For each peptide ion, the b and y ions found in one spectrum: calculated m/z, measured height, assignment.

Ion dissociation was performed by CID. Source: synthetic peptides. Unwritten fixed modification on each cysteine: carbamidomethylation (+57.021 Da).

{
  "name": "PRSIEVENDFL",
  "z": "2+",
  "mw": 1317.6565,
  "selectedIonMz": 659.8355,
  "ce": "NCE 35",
  "peak_list": {"254.161": [7, "b2"], "279.170": [18, "y2"], "341.193": [7, "b3"], "341.698": [3, "b6++"], "394.197": [3, "y3"], "406.219": [3, "b7++"], "454.277": [10, "b4"], "463.241": [3, "b8++"], "508.240": [4, "y4"], "520.754": [100, "b9++"], "583.320": [25, "b5"], "594.288": [100, "b10++"], "611.309": [2, "y10++"], "637.283": [28, "y5"], "682.388": [33, "b6"], "736.351": [6, "y6"], "811.431": [28, "b7"], "865.394": [6, "y7"], "925.474": [11, "b8"], "1040.501": [38, "b9"], "1065.510": [2, "y9"], "1187.569": [4, "b10"]}
}

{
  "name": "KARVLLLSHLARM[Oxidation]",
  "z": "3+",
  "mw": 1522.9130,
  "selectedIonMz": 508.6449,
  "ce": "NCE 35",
  "peak_list": {"166.053": [9, "y1"], "322.154": [19, "y2"], "341.242": [7, "b6++"], "356.240": [5, "b3"], "365.687": [12, "y6++"], "393.191": [21, "y3"], "397.784": [12, "b7++"], "422.229": [5, "y7++"], "441.300": [5, "b8++"], "478.771": [5, "y8++"], "566.372": [24, "b10++"], "568.393": [3, "b5"], "584.847": [3, "y10++"], "601.890": [5, "b11++"], "643.334": [14, "y5"], "662.898": [2, "y11++"], "679.941": [100, "b12++"], "681.477": [24, "b6"], "698.416": [17, "y12++"], "730.366": [12, "y6"], "794.561": [12, "b7"], "881.593": [5, "b8"]}
}

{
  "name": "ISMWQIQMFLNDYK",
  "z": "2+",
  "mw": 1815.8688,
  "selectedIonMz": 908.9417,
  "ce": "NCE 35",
  "peak_list": {"310.176": [11, "y2"], "332.164": [2, "b3"], "425.203": [14, "y3"], "465.723": [1, "y7++"], "518.243": [8, "b4"], "529.752": [1, "y8++"], "539.246": [40, "y4"], "586.294": [1, "y9++"], "646.302": [25, "b5"], "650.324": [2, "y10++"], "652.330": [43, "y5"], "743.363": [38, "y11++"], "759.386": [36, "b6"], "799.398": [62, "y6"], "808.884": [28, "y12++"], "852.400": [7, "y13++"], "887.444": [41, "b7"], "930.439": [61, "y7"], "1018.485": [27, "b8"], "1058.498": [100, "y8"], "1165.553": [27, "b9"], "1171.582": [74, "y9"], "1278.637": [22, "b10"], "1299.640": [47, "y10"], "1392.680": [10, "b11"], "1485.719": [15, "y11"], "1507.707": [11, "b12"], "1616.760": [2, "y12"], "1670.771": [9, "b13"]}
}

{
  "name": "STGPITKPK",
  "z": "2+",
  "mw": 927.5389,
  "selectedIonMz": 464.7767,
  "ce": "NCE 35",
  "peak_list": {"147.113": [4, "y1"], "189.087": [5, "b2"], "244.166": [12, "y2"], "293.700": [2, "y5++"], "342.226": [18, "y6++"], "343.161": [9, "b4"], "370.737": [100, "y7++"], "372.261": [7, "y3"], "391.724": [1, "b8++"], "421.261": [13, "y8++"], "456.245": [37, "b5"], "473.308": [15, "y4"], "557.293": [3, "b6"], "586.392": [27, "y5"], "683.445": [16, "y6"], "685.388": [4, "b7"], "740.466": [32, "y7"], "782.441": [8, "b8"]}
}

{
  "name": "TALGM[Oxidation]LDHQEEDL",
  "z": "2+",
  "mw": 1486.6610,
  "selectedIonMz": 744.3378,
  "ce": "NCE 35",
  "peak_list": {"247.129": [3, "y2"], "286.176": [1, "b3"], "376.171": [1, "y3"], "490.233": [1, "b5"], "556.756": [8, "b10++"], "603.317": [2, "b6"], "621.277": [26, "b11++"], "658.295": [19, "y11++"], "678.790": [100, "b12++"], "718.344": [3, "b7"], "770.332": [3, "y6"], "855.403": [2, "b8"], "885.358": [3, "y7"], "983.461": [3, "b9"], "998.443": [2, "y8"], "1112.504": [9, "b10"], "1202.499": [7, "y10"], "1241.547": [9, "b11"], "1315.583": [1, "y11"], "1356.574": [1, "b12"]}
}

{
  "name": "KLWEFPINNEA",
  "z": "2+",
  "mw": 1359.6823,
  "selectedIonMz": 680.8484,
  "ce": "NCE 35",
  "peak_list": {"219.098": [2, "y2"], "242.186": [4, "b2"], "333.140": [2, "y3"], "428.266": [5, "b3"], "447.183": [7, "y4"], "514.782": [1, "b8++"], "557.308": [26, "b4"], "560.267": [1, "y5"], "571.803": [4, "b9++"], "636.325": [100, "b10++"], "657.320": [61, "y6"], "704.377": [78, "b5"], "801.429": [5, "b6"], "804.389": [17, "y7"], "914.513": [24, "b7"], "933.431": [9, "y8"], "1028.556": [4, "b8"], "1119.510": [2, "y9"], "1142.599": [5, "b9"]}
}

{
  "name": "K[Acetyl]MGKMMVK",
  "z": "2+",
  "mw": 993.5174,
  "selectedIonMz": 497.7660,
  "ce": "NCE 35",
  "peak_list": {"147.113": [9, "y1"], "246.181": [10, "y2"], "302.153": [16, "b2"], "359.175": [6, "b3"], "375.179": [3, "b6++"], "377.222": [9, "y3"], "412.713": [2, "y7++"], "424.713": [5, "b7++"], "487.270": [4, "b4"], "508.262": [10, "y4"], "618.310": [8, "b5"], "636.357": [5, "y5"], "693.379": [100, "y6"], "749.351": [32, "b6"], "824.419": [17, "y7"], "848.419": [91, "b7"]}
}

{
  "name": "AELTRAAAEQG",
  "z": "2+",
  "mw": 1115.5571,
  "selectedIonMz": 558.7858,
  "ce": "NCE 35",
  "peak_list": {"201.087": [7, "b2"], "204.098": [14, "y2"], "314.171": [3, "b3"], "333.140": [11, "y3"], "404.178": [24, "y4"], "415.219": [3, "b4"], "457.241": [21, "b9++"], "458.746": [13, "y9++"], "475.215": [6, "y5"], "521.270": [100, "b10++"], "523.267": [2, "y10++"], "546.252": [4, "y6"], "571.320": [13, "b5"], "642.357": [11, "b6"], "702.353": [5, "y7"], "713.394": [70, "b7"], "784.431": [56, "b8"], "803.401": [9, "y8"], "913.474": [51, "b9"], "916.485": [11, "y9"]}
}